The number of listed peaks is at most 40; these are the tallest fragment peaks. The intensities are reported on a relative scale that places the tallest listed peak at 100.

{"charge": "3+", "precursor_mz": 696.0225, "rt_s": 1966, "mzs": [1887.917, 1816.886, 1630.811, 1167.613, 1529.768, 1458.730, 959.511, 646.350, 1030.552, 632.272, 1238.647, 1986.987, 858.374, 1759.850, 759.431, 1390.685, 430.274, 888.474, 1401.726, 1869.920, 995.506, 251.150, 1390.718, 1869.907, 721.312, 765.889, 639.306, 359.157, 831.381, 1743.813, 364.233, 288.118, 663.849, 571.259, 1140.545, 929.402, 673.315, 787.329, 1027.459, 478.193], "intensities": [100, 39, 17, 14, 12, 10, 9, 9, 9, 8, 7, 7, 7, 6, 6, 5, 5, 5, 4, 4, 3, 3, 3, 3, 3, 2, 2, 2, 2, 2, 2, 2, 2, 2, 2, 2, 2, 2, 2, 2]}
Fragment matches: {"288.118": "int(GET)", "359.157": "int(AGET)", "430.274": "y4", "646.350": "y6", "759.431": "y7", "888.474": "y8", "959.511": "y9", "1030.552": "y10", "1167.613": "y11", "1238.647": "y12", "1401.726": "y13", "1458.730": "y14", "1529.768": "y15", "1630.811": "y16", "1759.850": "y17", "1816.886": "y18", "1869.907": "y19-H2O", "1887.917": "y19", "1986.987": "y20"}
Ranking:
  VVAGETAGYAHAAEISEAAIR [0.99]
Modified residues: none | Precursor mass error: -1.6 ppm | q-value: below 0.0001 | From protein: Zn-dependent protease TldD (CCNA_03522, A0A0H3CDI5) | Protein positions: 71-91 | Taxon: Caulobacter vibrioides | Stretches of unproven order: S16-E17, A18-R21

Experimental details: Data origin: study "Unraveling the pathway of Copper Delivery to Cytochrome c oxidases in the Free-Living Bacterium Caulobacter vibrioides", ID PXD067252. Sample organism: Caulobacter vibrioides NA1000. Conditions of this sample: strain: NA1000; material: whole cells. Proteolysis was carried out with trypsin. Acquisition was done on timsTOF Pro.